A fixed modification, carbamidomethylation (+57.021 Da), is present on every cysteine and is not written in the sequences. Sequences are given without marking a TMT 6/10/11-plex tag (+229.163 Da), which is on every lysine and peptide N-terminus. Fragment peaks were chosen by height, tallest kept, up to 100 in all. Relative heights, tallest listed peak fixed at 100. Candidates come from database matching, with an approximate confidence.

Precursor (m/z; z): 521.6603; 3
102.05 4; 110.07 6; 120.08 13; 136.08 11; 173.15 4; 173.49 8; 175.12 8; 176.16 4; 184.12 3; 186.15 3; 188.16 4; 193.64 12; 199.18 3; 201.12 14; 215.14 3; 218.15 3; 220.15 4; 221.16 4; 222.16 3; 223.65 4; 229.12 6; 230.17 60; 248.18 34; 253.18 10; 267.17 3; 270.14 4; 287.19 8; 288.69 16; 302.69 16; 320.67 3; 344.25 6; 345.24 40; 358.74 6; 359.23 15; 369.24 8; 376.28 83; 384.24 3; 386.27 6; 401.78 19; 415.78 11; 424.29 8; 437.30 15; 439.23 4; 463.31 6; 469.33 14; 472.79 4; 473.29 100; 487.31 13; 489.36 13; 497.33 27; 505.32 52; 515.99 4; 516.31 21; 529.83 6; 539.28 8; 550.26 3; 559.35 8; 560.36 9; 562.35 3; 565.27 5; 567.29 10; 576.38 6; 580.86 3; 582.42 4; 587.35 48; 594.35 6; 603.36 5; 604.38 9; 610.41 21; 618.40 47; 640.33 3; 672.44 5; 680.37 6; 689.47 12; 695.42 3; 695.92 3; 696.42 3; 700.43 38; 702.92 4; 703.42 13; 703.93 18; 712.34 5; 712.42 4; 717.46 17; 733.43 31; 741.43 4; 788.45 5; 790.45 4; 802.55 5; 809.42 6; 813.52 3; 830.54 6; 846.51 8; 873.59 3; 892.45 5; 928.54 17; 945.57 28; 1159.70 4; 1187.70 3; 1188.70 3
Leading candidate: RFALLDLEK [0.99]
Elemental formula: C67[13C]8H125N15[15N]2O18; Calculated monoisotopic mass: 1561.9598 Da; Intensity explained: 59%; Cleavages seen: 8 of 8; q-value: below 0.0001; Order not shown by the fragments: none
Interpreted peaks: 473.29: b6^2; 376.28: y1; 230.17: tag ion; 505.32: y2; 587.35: b3-NH3; 618.40: y3; 700.43: b4-NH3; 733.43: y4; 945.57: b6; 516.31: b2-NH3; 928.54: b6-NH3; 717.46: b4; 302.69: b3^2; 359.23: b4^2; 201.12: internal LD-CO; 120.08: imm F; 487.31: y2-H2O; 193.64: b1^2; 689.47: a4; 415.78: b5^2; 604.38: b3; 846.51: y5; 229.12: internal LD; 529.83: b7^2; 594.35: b8^2; 576.38: a3; 386.27: b1; 830.54: b5; 802.55: a5; 102.05: imm E; 1159.70: y8-H2O; 813.52: b5-NH3; 1188.70: b8+i; 1187.70: b8; 267.17: b2^2

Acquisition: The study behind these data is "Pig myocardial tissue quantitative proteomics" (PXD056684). In terms of species, the sample is from Sus scrofa domesticus. The study asks how low cumulative doses of doxorubicin affect the myocardium of pigs with pre-existing left ventricular pressure overload from aortic banding. Sixteen pigs were split into control, doxorubicin, banding and banding plus doxorubicin groups, and the heart tissue was analysed by TMT10plex quantitative proteomics, with groups mixed within each multiplex run. Experimental condition: strain: Large White; material: myocardial tissue. Proteolysis was carried out with trypsin. Instrument = Orbitrap Fusion; fragmentation = HCD.